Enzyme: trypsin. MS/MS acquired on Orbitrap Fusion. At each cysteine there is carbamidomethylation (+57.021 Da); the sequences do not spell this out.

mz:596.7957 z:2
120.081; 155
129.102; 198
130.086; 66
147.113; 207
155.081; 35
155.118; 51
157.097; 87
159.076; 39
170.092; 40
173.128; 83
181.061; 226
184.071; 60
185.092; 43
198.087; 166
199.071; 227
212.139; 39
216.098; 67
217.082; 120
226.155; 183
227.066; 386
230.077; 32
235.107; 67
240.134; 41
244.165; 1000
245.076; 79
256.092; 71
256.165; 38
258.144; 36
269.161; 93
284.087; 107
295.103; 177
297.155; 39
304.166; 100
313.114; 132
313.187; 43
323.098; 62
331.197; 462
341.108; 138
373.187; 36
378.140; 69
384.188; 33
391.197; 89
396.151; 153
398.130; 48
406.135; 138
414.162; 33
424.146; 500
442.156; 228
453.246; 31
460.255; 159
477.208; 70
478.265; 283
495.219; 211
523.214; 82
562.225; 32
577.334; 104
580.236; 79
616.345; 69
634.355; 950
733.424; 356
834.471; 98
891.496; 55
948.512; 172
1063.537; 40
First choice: EDGGTVGVFSPK (99%)
Mass error: -0.3 ppm
Protein match: Kinesin-like protein KIF1C (KIF1C, O43896)
Taxon: Homo sapiens
Measured neutral mass: 1191.577 Da
Order not fixed by the main ion series: none
Matched peaks: 120.08 is imm(F), 129.10 is y(1)-H2O, 130.09 is y(1)-NH3, 147.11 is y(1), 157.10 is internal VG, 159.08 is internal GT, 185.09 is internal SP, 198.09 is internal GGT-H2O, 216.10 is internal GGT, 217.08 is a(2), 226.16 is y(2)-H2O, 227.07 is b(2)-H2O, 230.08 is internal DGG, 235.11 is internal FS, 240.13 is internal GTV-H2O, 244.17 is y(2), 245.08 is b(2), 256.17 is internal VGV, 258.14 is internal GTV, 284.09 is b(3)-H2O, 304.17 is internal GVF, 313.19 is y(3)-H2O, 331.20 is y(3), 341.11 is b(4)-H2O, 391.20 is internal GVFS, 442.16 is b(5)-H2O, 460.26 is y(4)-H2O, 478.27 is y(4), 577.33 is y(5), 616.35 is y(6)-H2O, 634.36 is y(6), 733.42 is y(7), 834.47 is y(8), 891.50 is y(9), 948.51 is y(10), 1063.54 is y(11)